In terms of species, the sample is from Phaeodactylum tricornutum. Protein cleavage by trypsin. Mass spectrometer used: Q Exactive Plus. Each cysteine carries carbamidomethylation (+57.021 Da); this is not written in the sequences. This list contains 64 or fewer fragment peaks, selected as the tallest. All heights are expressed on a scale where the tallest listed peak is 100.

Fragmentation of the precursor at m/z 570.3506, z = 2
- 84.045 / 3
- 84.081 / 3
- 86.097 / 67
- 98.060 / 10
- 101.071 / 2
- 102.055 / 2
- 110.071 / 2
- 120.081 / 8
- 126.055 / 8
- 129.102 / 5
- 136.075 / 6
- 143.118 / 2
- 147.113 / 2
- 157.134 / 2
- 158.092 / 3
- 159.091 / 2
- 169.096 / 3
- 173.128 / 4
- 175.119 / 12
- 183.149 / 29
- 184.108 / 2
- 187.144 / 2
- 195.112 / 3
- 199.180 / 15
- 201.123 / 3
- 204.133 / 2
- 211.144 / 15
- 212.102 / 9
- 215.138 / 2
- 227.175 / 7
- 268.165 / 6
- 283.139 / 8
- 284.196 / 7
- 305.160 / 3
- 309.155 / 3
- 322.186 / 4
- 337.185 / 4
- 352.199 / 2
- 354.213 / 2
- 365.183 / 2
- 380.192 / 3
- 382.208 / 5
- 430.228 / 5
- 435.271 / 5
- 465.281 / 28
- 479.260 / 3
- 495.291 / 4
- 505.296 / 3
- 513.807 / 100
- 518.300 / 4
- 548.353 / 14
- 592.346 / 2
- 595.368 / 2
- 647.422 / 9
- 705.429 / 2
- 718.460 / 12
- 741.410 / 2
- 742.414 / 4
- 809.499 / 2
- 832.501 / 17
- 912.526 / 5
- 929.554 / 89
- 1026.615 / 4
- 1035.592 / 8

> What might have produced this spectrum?
IPPNAVLIFR
Certainty: 99%
Competing matches: -

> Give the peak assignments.
y1+: 175.12
y2+: 322.19
y3+: 435.27
y4+: 548.35
y5+: 647.42
y6+: 718.46
y7+: 832.50
y8+: 929.55
y8++: 465.28
y9+: 1026.62
y9++: 513.81
b2+: 211.14
b6+: 592.35
b7+: 705.43
y1-NH3+: 158.09
y2-NH3+: 305.16
y8-NH3+: 912.53
y9-NH3++: 505.30
a2+: 183.15
int PN-CO: 184.11
int PP: 195.11
int LI-CO: 199.18
int PN: 212.10
int LI: 227.18
int PNA: 283.14
int AVL: 284.20
int PPN: 309.16
int PPNA: 380.19
int PNAV: 382.21
int PPNAV: 479.26
int PNAVL: 495.29
imm(L/I): 86.10
imm(F): 120.08

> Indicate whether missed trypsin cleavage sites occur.
No, none.

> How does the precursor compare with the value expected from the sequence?
Calculated m/z 570.3504 implies an error of +0.3 ppm.

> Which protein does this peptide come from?
peptidylprolyl isomerase (PTTT1_LOCUS29469, A0A8J9S8U2), residues 113 to 122.